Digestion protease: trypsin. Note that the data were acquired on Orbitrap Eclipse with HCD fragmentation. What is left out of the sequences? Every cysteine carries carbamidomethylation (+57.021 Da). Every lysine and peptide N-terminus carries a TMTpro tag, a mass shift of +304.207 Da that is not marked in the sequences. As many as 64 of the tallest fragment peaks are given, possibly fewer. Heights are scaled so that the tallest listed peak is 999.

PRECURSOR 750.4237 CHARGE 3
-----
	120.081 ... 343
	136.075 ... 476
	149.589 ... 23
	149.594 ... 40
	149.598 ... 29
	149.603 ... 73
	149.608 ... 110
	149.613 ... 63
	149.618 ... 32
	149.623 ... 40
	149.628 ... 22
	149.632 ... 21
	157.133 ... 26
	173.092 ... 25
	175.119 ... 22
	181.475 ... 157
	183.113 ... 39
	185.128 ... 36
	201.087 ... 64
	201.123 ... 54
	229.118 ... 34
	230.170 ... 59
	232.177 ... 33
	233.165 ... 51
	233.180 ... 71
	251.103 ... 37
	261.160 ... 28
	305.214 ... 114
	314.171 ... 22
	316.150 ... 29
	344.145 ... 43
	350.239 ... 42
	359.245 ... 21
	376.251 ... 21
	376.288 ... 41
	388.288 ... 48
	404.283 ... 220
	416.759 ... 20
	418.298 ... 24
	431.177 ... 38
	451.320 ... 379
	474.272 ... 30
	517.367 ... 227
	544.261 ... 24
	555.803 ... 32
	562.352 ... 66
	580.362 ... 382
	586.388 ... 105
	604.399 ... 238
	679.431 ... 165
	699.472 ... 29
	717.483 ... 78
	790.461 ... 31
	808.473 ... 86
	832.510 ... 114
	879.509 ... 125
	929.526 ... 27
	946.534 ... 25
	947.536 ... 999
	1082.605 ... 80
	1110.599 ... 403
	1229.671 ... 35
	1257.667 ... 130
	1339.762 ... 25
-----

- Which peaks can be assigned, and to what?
  - b6, 947.536
- imm Y, 136.075
- b7, 1110.599
- y2, 580.362
- y1, 451.320
- imm F, 120.081
- b3, 604.399
- b2, 517.367
- b1, 404.283
- y3, 679.431
- b8, 1257.667
- y5, 879.509
- b5, 832.510
- whole tag, 305.214
- b3-H2O, 586.388
- y4, 808.473
- a7, 1082.605
- b4, 717.483
- y2-H2O, 562.352
- internal AE, 201.087
- internal LS, 201.123
- internal FI-CO, 233.165
- internal LDD, 344.145
- a1, 376.288
- internal LS-H2O, 183.113
- internal SLDD, 431.177
- internal IA, 185.128
- a8, 1229.671
- internal LD, 229.118
- y4-H2O, 790.461
- internal SLD, 316.150
- b4-H2O, 699.472
- internal FI, 261.160
- b6-H2O, 929.526
- internal IA-CO, 157.133
- internal AE-CO, 173.092
- internal IAE, 314.171

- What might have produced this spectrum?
  * VLSLDDYFIAEVEK - secure

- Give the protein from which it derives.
  YLP motif-containing protein 1 (Ylpm1, Q9R0I7, Mus musculus), residues 1108 to 1121.